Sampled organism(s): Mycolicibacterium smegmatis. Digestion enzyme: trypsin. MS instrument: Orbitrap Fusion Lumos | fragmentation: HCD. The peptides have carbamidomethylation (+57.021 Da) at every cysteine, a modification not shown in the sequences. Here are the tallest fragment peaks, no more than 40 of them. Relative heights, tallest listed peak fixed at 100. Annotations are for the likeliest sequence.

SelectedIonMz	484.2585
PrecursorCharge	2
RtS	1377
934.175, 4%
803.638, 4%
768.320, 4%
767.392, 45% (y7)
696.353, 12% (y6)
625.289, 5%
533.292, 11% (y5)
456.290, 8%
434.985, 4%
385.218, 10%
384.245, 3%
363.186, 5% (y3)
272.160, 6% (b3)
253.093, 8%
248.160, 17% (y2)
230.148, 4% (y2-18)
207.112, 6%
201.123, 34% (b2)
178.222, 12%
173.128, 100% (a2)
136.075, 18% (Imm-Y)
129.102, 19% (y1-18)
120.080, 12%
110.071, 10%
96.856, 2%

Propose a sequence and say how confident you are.
TVAYGLDTK (99%)

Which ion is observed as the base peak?
m/z: 173.128 | Ion: a2 | Description: the first 2 residues (TV), charge 1+, minus CO

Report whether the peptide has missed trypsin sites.
No missed sites.

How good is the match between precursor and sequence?
By calculation the m/z is 484.2584, which means an error of +0.2 ppm.